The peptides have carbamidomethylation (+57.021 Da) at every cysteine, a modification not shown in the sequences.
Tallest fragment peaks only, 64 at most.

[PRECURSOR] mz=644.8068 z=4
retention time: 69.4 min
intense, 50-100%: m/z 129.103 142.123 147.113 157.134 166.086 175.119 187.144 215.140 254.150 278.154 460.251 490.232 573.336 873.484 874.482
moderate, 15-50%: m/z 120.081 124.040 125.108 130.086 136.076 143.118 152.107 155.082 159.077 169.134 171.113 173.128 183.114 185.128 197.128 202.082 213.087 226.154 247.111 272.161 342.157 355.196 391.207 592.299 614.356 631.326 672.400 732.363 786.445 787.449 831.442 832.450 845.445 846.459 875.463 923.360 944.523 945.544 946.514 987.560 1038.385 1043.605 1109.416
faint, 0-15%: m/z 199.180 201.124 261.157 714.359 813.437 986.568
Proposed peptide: LTGLTPGVHGFHIHAN[+0.9840]GSCEPDMK (0.90)
Modified residues: deamidation on N16; Monoisotopic mass: 2575.1948 Da; Mass error: +1.3 ppm; Matched intensity: 36%; Bond coverage: 8 of 23; Protein: Superoxide dismutase [Cu-Zn] (sodC, B4EW24); Residues: 56-79; Protein's organism: Proteus mirabilis
What each peak is: 147.11 y1 +K, 278.15 y2 +M, 490.23 y4 +PD, 923.36 y8, 1038.39 y9 +N[+0.9840], 1109.42 y10 +A, 215.14 b2 +LT, 272.16 b3 +G, 129.10 y1-H2O, 130.09 y1-NH3, 197.13 b2-H2O, 254.15 b3-H2O, 187.14 a2, 342.16 internal HGF, 355.20 internal TPGV, 391.21 internal PGVH, 120.08 immonium F

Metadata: The study covers Candida albicans and Proteus mirabilis HI4320. Experimental condition: strain: HI4320; medium: KBM cell culture medium; treatment: none (unconditioned medium); time: 5 h. Digestion protease: trypsin. Data were collected on Q Exactive HF.